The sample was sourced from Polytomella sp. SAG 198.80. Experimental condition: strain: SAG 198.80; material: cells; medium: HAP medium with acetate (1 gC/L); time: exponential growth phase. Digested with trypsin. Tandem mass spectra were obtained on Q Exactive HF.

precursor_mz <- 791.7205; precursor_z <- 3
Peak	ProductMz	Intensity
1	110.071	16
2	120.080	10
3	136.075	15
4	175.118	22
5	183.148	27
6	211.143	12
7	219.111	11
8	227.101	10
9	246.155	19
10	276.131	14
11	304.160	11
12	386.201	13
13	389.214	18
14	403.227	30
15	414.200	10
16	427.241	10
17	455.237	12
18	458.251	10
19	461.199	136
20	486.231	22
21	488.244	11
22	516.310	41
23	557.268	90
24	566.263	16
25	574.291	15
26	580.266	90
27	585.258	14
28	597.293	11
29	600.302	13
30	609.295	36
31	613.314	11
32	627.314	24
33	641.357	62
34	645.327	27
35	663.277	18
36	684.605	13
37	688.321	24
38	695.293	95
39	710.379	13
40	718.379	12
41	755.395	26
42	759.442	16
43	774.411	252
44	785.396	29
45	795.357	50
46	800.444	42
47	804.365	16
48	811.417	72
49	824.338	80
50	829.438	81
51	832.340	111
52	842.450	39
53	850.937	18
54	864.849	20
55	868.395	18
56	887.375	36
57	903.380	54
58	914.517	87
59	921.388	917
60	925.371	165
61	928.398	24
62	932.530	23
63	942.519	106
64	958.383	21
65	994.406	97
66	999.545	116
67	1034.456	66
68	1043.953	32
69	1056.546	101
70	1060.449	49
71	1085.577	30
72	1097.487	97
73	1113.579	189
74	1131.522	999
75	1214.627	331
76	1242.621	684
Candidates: {"IRELESTLGGGEPLPEDFEER": "confident"}
Modified residues: none
Elemental formula: C102H161N27O38
Calculated monoisotopic mass: 2372.1496 Da
Mass error: -4.2 ppm
Intensity explained: 72%
Backbone bonds with an ion: 14 of 20
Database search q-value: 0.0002
Protein: Aminoglycoside phosphotransferase domain-containing protein (PPAR00522_LOCUS1400, A0A7S0Y9Z9)
Protein positions: 144-164
Order not fixed by the main ion series: I1-E5, S6-T7, F18-E19
Peaks accounted for: {"175.12": "y1", "304.16": "y2", "580.27": "y4", "695.29": "y5", "824.34": "y6", "921.39": "y7", "461.20": "y7²⁺", "1034.46": "y8", "1131.52": "y9", "566.26": "y9²⁺", "641.36": "b5", "829.44": "b7", "942.52": "b8", "999.55": "b9", "1056.55": "b10", "1113.58": "b11", "1242.62": "b12", "903.38": "y7-H2O", "557.27": "y9-H2O²⁺", "1043.95": "y19-NH3²⁺", "710.38": "b6-H2O", "811.42": "b7-H2O", "718.38": "b14-NH3²⁺", "1214.63": "a12", "183.15": "int PL-CO", "211.14": "int PL", "227.10": "int EP", "120.08": "imm. F"}